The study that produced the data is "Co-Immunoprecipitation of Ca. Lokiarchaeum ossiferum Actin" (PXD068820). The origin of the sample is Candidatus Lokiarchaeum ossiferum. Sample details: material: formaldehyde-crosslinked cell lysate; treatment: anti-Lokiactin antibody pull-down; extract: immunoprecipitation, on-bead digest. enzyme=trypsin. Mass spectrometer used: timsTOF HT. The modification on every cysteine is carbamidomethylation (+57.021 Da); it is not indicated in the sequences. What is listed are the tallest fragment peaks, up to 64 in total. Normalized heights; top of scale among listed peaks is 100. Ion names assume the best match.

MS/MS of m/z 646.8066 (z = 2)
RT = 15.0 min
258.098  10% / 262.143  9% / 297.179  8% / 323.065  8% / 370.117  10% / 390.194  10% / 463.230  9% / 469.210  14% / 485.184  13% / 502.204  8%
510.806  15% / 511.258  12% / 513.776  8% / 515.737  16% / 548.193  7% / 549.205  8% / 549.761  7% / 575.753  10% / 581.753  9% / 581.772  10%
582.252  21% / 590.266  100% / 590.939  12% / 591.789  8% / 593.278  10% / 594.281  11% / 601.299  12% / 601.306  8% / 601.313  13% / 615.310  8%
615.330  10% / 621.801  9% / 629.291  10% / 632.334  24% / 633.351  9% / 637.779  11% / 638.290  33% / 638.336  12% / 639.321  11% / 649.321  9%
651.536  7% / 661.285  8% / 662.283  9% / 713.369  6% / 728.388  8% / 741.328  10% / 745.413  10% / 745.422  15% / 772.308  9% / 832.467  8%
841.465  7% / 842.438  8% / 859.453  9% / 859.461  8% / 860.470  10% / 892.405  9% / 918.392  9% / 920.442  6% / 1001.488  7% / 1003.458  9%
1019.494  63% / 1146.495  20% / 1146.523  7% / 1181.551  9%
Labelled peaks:
* 262.14 = y2 +DK
* 390.19 = y3 +Q
* 632.33 = y5 +NK
* 745.42 = y6 +I
* 859.46 = y7 +N
* 1019.49 = y8 +C
* 590.27 = y9(2+) +C
* 548.19 = b4
* 661.29 = b5 +I
* 1146.50 = b9
* 615.31 = y5-NH3
* 728.39 = y6-NH3
* 841.47 = y7-H2O
* 842.44 = y7-NH3
* 1001.49 = y8-H2O
* 581.75 = y9-NH3(2+)
* 638.29 = p-NH3(2+)
* 502.20 = internal-CNIN
Leading candidate: ICCNINKQDK (0.99)
Elemental formula: C51H89N17O18S2 | Share of listed intensity explained: 43% | Cleavages seen: 8 of 9 | Organism: Candidatus Lokiarchaeum | Order taken from the database: N6-K7